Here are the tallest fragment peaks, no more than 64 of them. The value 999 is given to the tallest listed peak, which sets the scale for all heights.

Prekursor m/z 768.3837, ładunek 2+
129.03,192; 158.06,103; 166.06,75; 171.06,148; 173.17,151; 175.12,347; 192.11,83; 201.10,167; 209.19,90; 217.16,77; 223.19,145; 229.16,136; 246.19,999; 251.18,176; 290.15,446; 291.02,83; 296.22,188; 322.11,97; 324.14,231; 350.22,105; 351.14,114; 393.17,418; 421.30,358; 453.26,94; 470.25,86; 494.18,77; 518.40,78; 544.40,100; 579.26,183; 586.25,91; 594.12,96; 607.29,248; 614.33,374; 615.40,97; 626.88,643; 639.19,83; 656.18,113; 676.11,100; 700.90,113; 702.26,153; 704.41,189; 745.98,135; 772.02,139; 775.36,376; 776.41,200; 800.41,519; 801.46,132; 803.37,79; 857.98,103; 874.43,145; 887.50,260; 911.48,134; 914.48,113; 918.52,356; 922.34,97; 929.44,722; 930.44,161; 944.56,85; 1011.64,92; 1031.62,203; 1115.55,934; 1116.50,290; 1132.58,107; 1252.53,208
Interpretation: VAIHWEGEPVGDAR
Confidence: 99%
Mods: none | Calculated monoisotopic mass: 1534.7528 Da | Mass error: +0.0 ppm | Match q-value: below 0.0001 | Protein: Acetyl-coenzyme A synthetase (acsA, A0R5G1) | Location: 382-395 | Organism: Mycolicibacterium smegmatis | Precursor neutral mass: 1534.753 Da | Residues the ladder does not order: V1-A2, G7-E8, P9-D12
Labelled peaks: {"158.06": "y1-NH3", "171.06": "b2", "175.12": "y1", "229.16": "y2-NH3", "246.19": "y2", "421.30": "b4", "579.26": "a5 or b11-H2O++", "607.29": "b5", "614.33": "y6", "615.40": "y6 M+1", "626.88": "y11++", "775.36": "b7-H2O", "776.41": "b7-H2O M+1", "800.41": "y8", "801.46": "y8 M+1", "911.48": "y9-H2O", "922.34": "b8", "929.44": "y9", "930.44": "y9 M+1", "1115.55": "y10", "1116.50": "y10 M+1", "1252.53": "y11"}

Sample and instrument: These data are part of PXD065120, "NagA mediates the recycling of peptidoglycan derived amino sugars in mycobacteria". The specimen is from Mycolicibacterium smegmatis. Sample conditions: material: whole cells; medium: Middlebrook 7H9; time: mid-exponential phase (OD600 0.8); genotype: nagA deletion mutant. Proteolysis: trypsin. Mass spectrometer used: Orbitrap Fusion. Expect fragment mass errors of up to 0.5 m/z.